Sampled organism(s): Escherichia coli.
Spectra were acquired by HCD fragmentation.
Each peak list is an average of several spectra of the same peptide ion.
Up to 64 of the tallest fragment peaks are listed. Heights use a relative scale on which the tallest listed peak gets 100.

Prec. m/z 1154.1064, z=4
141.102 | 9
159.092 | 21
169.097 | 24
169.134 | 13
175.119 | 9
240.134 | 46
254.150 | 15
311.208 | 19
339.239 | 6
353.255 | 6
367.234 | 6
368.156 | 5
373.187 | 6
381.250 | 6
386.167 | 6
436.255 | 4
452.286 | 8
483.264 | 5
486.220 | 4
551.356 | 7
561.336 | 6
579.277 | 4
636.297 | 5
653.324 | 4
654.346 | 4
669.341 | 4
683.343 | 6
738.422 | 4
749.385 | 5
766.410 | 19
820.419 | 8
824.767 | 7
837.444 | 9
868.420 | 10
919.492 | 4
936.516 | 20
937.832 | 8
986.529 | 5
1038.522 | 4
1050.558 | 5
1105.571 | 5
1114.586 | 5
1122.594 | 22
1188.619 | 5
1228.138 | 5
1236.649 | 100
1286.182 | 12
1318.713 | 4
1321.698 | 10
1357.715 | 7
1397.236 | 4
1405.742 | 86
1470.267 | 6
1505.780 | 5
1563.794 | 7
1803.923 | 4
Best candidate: QAGEPLGIAVWPVGLDAEPAAVPFQQSVITAEIERWPETALTR
P(correct): 90%
Formula: C210H326N54O63; Matched intensity: 85%; Backbone bonds with an ion: 18 of 42; Organism: Escherichia coli; Residues whose order the peaks leave open: Q1-E4, P5-G7, P12-V13, G14-D16, P19-A20, P23-F24, S27-E38, T39-T42
What each peak is: y1 (175.119) | y5 (561.336) | y17 2+ (986.529) | y18 2+ (1050.558) | y19 2+ (1114.586) | y21 2+ (1236.649) | y21 3+ (824.767) | y22 2+ (1286.182) | y23 2+ (1321.698) | y25 2+ (1405.742) | y26 2+ (1470.267) | y27 2+ (1505.780) | b4 (386.167) | b7 (653.324) | b8 (766.410) | b9 (837.444) | b10 (936.516) | b11 (1122.594) | b13 (1318.713) | b18 (1803.923) | y21-NH3 2+ (1228.138) | y25-NH3 2+ (1397.236) | b4-H2O (368.156) | b6-NH3 (579.277) | b7-NH3 (636.297) | b8-NH3 (749.385) | b9-NH3 (820.419) | b10-NH3 (919.492) | b11-NH3 (1105.571) | b14-H2O (1357.715) | a8 (738.422) | int(PA-CO) (141.102) | int(PA) (169.097) | int(PAA) (240.134) | int(PVG) (254.150) | int(PVGL) (367.234) | int(PFQ) (373.187) | int(PLGI) (381.250) | int(PAAVP) (436.255) | int(PLGIA) (452.286) | int(PLGIAV) (551.356) | imm W (159.092)